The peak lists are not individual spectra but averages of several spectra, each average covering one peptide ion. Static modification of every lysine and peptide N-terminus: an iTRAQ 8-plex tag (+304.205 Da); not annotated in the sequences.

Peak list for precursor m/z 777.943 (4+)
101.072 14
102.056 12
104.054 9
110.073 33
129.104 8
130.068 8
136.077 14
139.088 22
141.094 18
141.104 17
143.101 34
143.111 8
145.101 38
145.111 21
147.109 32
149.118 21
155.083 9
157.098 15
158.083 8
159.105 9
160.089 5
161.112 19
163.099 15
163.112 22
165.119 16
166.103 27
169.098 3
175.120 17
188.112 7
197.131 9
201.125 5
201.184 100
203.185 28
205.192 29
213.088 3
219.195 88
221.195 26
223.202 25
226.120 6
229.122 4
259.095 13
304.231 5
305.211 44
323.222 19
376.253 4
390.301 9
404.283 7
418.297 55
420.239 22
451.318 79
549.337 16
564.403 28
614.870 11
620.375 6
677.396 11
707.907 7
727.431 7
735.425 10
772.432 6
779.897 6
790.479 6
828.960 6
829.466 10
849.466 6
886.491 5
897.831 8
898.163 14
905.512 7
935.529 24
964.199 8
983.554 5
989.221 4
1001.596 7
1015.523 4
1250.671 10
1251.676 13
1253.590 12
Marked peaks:
451.318  y1
564.403  y2
1001.596  y6
614.870  y8^2
707.907  y10^2
772.432  y11^2
828.960  y12^2
886.491  y13^2
735.425  y14^3
897.831  y19^3
418.297  b1
549.337  b2
620.375  b3
677.396  b4
790.479  b5
905.512  b6
390.301  a1
101.072  Imm-Q
102.056  Imm-E
104.054  Imm-M
305.211  intact tag
829.466  y12^2 iso1
898.163  y19^3 iso1
Suggested sequence: IMAGIDKDIEGEARPQPDIK (0.99)
Chemical formula: C115[13C]21H230N35[15N]3O41S
Theoretical neutral mass: 3107.7417 Da
Species: Escherichia coli
Stretches of unproven order: G11-E12, A13-R14, P15-D18

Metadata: Sample source (organism): Escherichia coli. These are HCD spectra.